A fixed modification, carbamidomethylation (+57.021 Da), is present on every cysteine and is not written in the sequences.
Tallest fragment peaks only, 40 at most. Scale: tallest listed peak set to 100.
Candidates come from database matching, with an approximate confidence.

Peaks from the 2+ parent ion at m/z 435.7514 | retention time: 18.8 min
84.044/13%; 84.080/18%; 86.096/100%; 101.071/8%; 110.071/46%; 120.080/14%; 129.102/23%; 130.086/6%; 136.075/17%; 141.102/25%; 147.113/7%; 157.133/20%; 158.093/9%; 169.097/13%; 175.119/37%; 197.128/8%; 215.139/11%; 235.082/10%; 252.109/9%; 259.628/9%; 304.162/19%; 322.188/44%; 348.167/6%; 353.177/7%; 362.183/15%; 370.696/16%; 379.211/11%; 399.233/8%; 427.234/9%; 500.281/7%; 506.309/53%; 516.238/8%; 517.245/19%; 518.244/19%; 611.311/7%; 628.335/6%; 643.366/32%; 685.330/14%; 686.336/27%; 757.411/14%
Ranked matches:
1) INHALFR (high, 99%)
Formula: C40H63N13O9
Fragment matches:
ion	m/z
y1	175.12
y2	322.19
y4	506.31
y5	643.37
y6	757.41
y6²⁺	379.21
y1-NH3	158.09
y6-NH3²⁺	370.70
b3-NH3	348.17
precursor-NH3²⁺	427.23
internal-NH	252.11
L/I immonium	86.10
H immonium	110.07
F immonium	120.08

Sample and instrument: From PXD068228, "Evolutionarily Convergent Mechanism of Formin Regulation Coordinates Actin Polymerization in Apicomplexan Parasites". Material from Toxoplasma gondii ME49 was analysed. Peptides were generated by digestion with trypsin. Acquisition instrument: Orbitrap Eclipse.